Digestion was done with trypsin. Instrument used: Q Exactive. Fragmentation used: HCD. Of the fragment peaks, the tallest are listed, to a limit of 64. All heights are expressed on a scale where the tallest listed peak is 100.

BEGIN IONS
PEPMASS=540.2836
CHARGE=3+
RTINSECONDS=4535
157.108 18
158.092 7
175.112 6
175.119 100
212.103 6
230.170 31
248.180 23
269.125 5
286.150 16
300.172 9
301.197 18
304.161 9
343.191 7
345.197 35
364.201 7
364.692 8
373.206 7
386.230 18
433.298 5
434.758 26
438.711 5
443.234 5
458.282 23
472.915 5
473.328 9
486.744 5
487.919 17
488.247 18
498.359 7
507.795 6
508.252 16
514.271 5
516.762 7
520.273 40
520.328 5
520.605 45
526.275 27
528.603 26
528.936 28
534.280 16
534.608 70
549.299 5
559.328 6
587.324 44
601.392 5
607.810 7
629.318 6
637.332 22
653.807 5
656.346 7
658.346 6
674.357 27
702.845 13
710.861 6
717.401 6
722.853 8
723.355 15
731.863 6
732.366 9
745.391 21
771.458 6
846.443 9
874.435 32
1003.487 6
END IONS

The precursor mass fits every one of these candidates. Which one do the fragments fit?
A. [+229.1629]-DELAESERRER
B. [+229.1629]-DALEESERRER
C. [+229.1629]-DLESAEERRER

Option C.

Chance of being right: 99%
Ions assigned:
  175.12 y1
  534.61 prec-17^3
  587.32 b3
  345.20 b1
  874.44 b6
  230.17 whole tag
  674.36 b4
  458.28 b2
  745.39 b5
  157.11 y1-18
  534.28 prec-18^3
  286.15 y2-18
  508.25 y8-17^2
  304.16 y2
  846.44 a6
  300.17 y4-17^2
  364.69 y5-17^2
  373.21 y5^2
  364.20 y5-18^2
  656.35 b4-18
  516.76 y8^2
  158.09 y1-17
  658.35 b9^2
  629.32 y10-17^2
  1003.49 b7
  717.40 a5
  559.33 a3
  443.23 y3-17